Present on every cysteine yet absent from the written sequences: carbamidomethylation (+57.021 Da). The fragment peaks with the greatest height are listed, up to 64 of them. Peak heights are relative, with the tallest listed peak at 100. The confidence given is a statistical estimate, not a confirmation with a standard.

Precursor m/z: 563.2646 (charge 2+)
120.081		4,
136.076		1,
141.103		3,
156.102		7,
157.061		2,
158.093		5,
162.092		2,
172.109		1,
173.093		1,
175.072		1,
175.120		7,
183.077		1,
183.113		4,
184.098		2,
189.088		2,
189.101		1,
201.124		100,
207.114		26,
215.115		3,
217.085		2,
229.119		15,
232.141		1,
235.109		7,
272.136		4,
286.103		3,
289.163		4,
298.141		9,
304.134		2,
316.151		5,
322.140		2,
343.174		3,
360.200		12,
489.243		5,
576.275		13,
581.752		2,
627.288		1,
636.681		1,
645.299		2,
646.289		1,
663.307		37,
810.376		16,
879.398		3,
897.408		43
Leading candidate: DISFSSEAGGR
Confidence: near certain
Monoisotopic mass: 1124.5098 Da; Error: +4.3 ppm; Cleavages seen: 9 of 10; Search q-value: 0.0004; Protein: VWFA domain-containing protein (MGAL_10B016145, A0A8B6BU85); Protein positions: 993-1003; Species: Mytilus galloprovincialis
Peak identities: {"120.081": "imm(F)", "157.061": "int SS-18", "158.093": "y1-17", "175.072": "int SS", "175.120": "y1", "201.124": "a2", "207.114": "int SF-28", "215.115": "y2-17", "229.119": "b2", "232.141": "y2", "235.109": "int SF", "272.136": "y3-17", "289.163": "y3", "298.141": "b3-18", "316.151": "b3", "322.140": "int SFS", "343.174": "y4-17", "360.200": "y4", "489.243": "y5", "576.275": "y6", "645.299": "y7-18", "663.307": "y7", "810.376": "y8", "879.398": "y9-18", "897.408": "y9"}

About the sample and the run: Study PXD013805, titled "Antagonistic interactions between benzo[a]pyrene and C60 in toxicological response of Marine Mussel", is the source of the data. The sample was prepared from Mytilus galloprovincialis. Conditions of this sample: material: digestive gland. The sample was digested using trypsin. Instrument of acquisition: LTQ Orbitrap Velos.